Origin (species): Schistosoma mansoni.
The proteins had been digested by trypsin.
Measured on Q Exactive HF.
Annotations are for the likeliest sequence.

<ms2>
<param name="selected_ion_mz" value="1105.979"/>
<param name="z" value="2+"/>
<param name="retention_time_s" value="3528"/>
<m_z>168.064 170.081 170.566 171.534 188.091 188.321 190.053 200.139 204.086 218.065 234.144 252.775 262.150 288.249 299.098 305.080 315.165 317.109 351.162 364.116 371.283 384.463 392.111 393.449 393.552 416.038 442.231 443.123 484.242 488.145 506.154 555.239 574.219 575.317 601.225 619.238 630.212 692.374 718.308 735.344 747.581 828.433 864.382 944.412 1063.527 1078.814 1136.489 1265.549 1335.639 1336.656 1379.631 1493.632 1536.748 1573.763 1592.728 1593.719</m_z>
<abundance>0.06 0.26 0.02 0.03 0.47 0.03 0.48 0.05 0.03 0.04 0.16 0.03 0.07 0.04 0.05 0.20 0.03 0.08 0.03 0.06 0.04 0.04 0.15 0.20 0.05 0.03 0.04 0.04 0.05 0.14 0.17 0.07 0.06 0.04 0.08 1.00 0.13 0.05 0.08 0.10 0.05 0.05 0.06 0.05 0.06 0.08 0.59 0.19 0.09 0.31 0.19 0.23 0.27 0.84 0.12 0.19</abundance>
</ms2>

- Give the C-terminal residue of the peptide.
  K, that is, lysine.

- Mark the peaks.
  b1 = 190.053 | y2 = 234.144 | internal DSN-H2O = 299.098 | b2 = 305.080 | internal SNI = 315.165 | internal DSN = 317.109 | a3 = 364.116 | b3 = 392.111 | internal NIVD = 442.231 | b4-H2O = 488.145 | b4 = 506.154 | b5-CH4SO = 555.239 | y5 = 575.317 | b5-H2O = 601.225 | b5 = 619.238 | b6 = 718.308 | y6 = 735.344 | y7 = 864.382 | y10 = 1136.489 | y11 = 1265.549 | y14 = 1592.728 | y14 13C = 1593.719

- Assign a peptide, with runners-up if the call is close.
  (ac)-M(ox)DSNIVDLEGTNEC(cam)NNISK
P(correct): 0.99

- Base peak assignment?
  Identity of m/z 619.238: b5 - the first 5 residues (MDSNI), charge 1+.

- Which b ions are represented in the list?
  b1, b2, b3, b4, b5 and b6.

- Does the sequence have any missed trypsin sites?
  None were missed.

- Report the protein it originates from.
  Rab, putative (A0A3Q0KSM1), residues 1 to 19.